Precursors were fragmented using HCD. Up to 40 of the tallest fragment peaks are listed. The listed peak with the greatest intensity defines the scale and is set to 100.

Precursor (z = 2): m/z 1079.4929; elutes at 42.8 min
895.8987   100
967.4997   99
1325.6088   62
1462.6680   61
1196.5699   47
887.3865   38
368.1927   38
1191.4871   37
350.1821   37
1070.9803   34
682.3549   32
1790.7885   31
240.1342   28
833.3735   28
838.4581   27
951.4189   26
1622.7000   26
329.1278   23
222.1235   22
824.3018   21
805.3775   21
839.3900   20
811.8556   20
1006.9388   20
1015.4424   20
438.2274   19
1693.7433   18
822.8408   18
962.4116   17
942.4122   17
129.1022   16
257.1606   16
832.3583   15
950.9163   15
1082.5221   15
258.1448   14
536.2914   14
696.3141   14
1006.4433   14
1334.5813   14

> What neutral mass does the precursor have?
A neutral mass of 2156.971 Da follows from (m/z − 1.00728) × 2.

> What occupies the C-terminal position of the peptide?
Lysine (K)

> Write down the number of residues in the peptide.
The peptide is 17 residues long.

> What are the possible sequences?
[-17.0265]-QKQPAC[+57.0215]HENDERPFYQK
Match probability: 99%
Alternative assignments: n/a

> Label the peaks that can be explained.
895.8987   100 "y14++"
967.4997   99 "y7"
1325.6088   62 "y10"
1462.6680   61 "y11"
1196.5699   47 "y9"
887.3865   38 "y14-NH3++"
368.1927   38 "b3"
1191.4871   37 "b10"
350.1821   37 "b3-H2O"
1070.9803   34 "parent-NH3++"
682.3549   32 "y5"
1790.7885   31 "y14"
240.1342   28 "b2"
833.3735   28 "b7"
838.4581   27 "y6"
951.4189   26 "y15-NH3++"
1622.7000   26 "y12"
329.1278   23 "internal PAC[+57.0215]"
222.1235   22 "b2-H2O"
824.3018   21 "?"
805.3775   21 "a7"
839.3900   20 "?"
811.8556   20 "y12++"
1006.9388   20 "b16++ M+1"
1015.4424   20 "?"
438.2274   19 "?"
1693.7433   18 "y13"
822.8408   18 "?"
962.4116   17 "b8"
942.4122   17 "b15++"
129.1022   16 "y1-H2O"
257.1606   16 "y2-H2O"
832.3583   15 "?"
950.9163   15 "y15-H2O++"
1082.5221   15 "y8"
258.1448   14 "y2-NH3"
536.2914   14 "?"
696.3141   14 "b6"
1006.4433   14 "b16++"
1334.5813   14 "?"